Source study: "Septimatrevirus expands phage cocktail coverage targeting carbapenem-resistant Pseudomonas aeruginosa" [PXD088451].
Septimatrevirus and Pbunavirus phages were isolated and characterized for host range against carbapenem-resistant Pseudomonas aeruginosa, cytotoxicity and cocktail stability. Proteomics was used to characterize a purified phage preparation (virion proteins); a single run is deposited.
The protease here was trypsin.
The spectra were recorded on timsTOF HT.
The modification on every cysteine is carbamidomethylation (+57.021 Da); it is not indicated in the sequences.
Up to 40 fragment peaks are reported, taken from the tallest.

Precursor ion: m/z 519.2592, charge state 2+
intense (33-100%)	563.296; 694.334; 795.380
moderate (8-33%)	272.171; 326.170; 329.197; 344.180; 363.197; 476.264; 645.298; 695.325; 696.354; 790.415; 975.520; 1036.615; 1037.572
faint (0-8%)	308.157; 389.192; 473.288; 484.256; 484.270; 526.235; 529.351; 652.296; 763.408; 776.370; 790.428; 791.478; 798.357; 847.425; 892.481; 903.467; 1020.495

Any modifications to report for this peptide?
No modification to report.

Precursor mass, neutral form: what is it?
The neutral mass is 1036.504 Da, from (m/z − 1.00728) × 2.

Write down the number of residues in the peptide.
9 residues in total.

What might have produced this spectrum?
ELTMSFPGR
Conf.: very high
Could also be: none

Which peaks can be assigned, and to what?
563.30 y5+, 795.38 y7+, 694.33 y6+, 476.26 y4+, 329.20 y3+, 326.17 b3-H2O+, 344.18 b3+, 389.19 y7-H2O++

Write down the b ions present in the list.
b3.

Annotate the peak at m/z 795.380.
For m/z 795.380, the assignment is y7+: the last 7 residues (TMSFPGR), charge 1+.

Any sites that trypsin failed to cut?
No, none.

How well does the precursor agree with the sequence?
Calculated m/z: 519.2579; error: +2.6 ppm.